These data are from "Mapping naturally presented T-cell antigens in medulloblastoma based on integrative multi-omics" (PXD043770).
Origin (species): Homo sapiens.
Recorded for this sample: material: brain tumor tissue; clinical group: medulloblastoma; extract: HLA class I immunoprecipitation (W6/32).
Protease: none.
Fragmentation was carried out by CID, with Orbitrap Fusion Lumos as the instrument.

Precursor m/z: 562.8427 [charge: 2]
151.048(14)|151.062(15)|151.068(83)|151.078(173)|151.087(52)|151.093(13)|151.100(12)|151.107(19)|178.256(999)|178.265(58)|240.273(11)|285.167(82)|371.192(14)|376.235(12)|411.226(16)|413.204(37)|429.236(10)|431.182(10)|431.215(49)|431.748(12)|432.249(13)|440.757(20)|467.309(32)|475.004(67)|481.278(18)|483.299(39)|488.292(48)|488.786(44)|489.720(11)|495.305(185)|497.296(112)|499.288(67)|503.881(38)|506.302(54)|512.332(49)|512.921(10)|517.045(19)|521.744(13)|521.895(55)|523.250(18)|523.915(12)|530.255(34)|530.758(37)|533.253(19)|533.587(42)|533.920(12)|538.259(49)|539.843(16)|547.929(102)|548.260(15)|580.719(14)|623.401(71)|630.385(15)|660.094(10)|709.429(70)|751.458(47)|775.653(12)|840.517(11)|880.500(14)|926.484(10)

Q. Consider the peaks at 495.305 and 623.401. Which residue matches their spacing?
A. Gap: 128.096 | Match: lysine (K) | Residue mass: 128.095

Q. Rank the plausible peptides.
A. {"RQPIKQELI": "99%"}

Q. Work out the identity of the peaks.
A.
b2: 285.17
internal QEL: 371.19
b6++: 376.24
b7-H2O++: 431.75
b7-H2O++ isotope: 432.25
b7++: 440.76
a4: 467.31
b8-H2O++: 488.29
b8-NH3++: 488.79
b4: 495.31
b8++: 497.30
internal IKQE: 499.29
b5: 623.40
y5: 630.39
internal PIKQEL: 709.43
b6: 751.46
y7: 840.52
b7: 880.50

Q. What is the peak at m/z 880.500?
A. The ion b7 gives the peak at m/z 880.500; it corresponds to the first 7 residues (RQPIKQE), charge 1+.

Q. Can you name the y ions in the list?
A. y5 and y7.

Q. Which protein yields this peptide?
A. Zinc finger protein ZIC 5 (ZIC5, Q96T25), residues 365 to 373 (shared; other genes: 2).

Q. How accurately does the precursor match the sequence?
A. Expected m/z 562.8429; deviation -0.4 ppm.